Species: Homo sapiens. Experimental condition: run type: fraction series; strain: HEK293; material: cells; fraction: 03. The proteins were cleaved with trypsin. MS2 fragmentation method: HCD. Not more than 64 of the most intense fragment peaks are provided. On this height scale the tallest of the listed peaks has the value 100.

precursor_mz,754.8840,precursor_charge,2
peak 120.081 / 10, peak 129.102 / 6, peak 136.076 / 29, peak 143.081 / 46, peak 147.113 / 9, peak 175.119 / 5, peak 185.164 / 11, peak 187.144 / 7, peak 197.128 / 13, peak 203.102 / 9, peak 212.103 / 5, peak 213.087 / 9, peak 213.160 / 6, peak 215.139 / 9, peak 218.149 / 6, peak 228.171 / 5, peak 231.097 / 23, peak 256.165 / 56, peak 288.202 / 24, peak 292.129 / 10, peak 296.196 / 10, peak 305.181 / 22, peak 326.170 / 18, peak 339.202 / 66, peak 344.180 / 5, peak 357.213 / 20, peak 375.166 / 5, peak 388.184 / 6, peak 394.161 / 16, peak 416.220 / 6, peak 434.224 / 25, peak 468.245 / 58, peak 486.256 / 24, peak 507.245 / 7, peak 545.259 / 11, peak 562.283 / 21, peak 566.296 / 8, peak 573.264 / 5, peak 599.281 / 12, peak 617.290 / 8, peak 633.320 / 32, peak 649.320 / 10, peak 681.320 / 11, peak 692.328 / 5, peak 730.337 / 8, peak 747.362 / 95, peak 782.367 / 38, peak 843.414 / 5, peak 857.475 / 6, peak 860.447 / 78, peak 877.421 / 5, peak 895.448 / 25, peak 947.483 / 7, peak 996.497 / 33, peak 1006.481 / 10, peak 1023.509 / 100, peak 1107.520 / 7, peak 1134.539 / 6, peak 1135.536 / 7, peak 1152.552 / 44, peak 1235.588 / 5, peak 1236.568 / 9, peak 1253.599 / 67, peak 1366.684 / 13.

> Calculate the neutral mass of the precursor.
The value is 1507.753 Da, the product of (m/z − 1.00728) and 2.

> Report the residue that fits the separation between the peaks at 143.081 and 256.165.
Gap 113.084: leucine or isoleucine (L/I), residue mass 113.084.

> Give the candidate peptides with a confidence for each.
(+43.01)-VITEYLNAQESAK (0.99)

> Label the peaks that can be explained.
129.102 y1-H2O, 136.076 imm(Y), 143.081 b1, 147.113 y1, 187.144 internal IT-CO, 197.128 internal IT-H2O, 203.102 internal TE-CO, 213.087 internal TE-H2O, 215.139 internal IT, 218.149 y2, 228.171 a2, 231.097 internal TE, 256.165 b2, 305.181 y3, 326.170 internal ITE-H2O, 339.202 b3-H2O, 344.180 internal ITE, 357.213 b3, 394.161 internal TEY, 434.224 y4, 468.245 b4-H2O, 486.256 b4, 507.245 internal ITEY, 545.259 y5-NH3, 562.283 y5, 633.320 y6, 649.320 b5, 730.337 y7-NH3, 747.362 y7, 843.414 y8-NH3, 860.447 y8, 947.483 b8, 1006.481 y9-NH3, 1023.509 y9, 1134.539 y10-H2O, 1135.536 y10-H2O 13C, 1152.552 y10, 1235.588 y11-H2O, 1236.568 y11-NH3, 1253.599 y11, 1366.684 y12

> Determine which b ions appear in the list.
b1, b2, b3, b4, b5 and b8.

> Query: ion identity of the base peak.
Peak m/z 1023.509 -> y9: the last 9 residues (YLNAQESAK), charge 1+.

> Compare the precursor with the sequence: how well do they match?
Theoretical m/z 754.8832; mass error +1.1 ppm.